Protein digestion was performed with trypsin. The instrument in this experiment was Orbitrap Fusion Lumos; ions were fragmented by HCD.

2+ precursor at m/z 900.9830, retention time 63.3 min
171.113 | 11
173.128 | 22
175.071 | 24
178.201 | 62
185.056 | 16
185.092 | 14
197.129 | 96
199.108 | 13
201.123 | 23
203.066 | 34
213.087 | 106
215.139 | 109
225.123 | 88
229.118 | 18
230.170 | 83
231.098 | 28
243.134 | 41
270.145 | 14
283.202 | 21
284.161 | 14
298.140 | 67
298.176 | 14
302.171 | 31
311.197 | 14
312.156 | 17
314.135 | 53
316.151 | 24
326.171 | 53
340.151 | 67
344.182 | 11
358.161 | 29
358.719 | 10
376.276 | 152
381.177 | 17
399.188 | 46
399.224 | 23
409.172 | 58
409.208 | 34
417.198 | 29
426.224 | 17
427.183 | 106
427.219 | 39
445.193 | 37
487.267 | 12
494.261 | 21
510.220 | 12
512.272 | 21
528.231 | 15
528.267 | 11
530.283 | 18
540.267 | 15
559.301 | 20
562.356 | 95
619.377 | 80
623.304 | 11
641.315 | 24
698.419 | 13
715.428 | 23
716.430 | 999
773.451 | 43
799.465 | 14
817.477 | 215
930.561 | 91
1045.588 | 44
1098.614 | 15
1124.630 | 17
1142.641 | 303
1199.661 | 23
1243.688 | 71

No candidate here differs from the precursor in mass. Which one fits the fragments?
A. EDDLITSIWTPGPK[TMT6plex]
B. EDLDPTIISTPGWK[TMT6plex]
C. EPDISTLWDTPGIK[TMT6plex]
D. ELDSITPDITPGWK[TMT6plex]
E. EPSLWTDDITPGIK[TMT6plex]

Answer: D

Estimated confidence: confident, 99%
Fragment assignments:
| m/z | ion |
|---|---|
| 171.113 | internal TP-CO |
| 173.128 | internal SI-CO |
| 175.071 | internal DS-CO |
| 185.056 | internal DS-H2O |
| 185.092 | internal PD-CO |
| 199.108 | internal TP |
| 201.123 | internal SI |
| 203.066 | internal DS |
| 213.087 | internal PD |
| 215.139 | a2 |
| 225.123 | b2-H2O |
| 229.118 | internal LD |
| 230.170 | whole tag |
| 243.134 | b2 |
| 284.161 | internal SIT-H2O |
| 298.140 | internal LDS-H2O |
| 302.171 | internal SIT |
| 314.135 | internal TPD |
| 316.151 | internal LDS |
| 326.171 | internal PDI |
| 340.151 | b3-H2O |
| 358.161 | b3 |
| 376.276 | y1 |
| 399.224 | internal SITP |
| 417.198 | a4 |
| 427.183 | b4-H2O |
| 427.219 | internal ITPD |
| 445.193 | b4 |
| 540.267 | b5-H2O |
| 562.356 | y2 |
| 619.377 | y3 |
| 641.315 | b6-H2O |
| 698.419 | y4-H2O |
| 716.430 | y4 |
| 799.465 | y5-H2O |
| 817.477 | y5 |
| 930.561 | y6 |
| 1045.588 | y7 |
| 1124.630 | y8-H2O |
| 1142.641 | y8 |
| 1243.688 | y9 |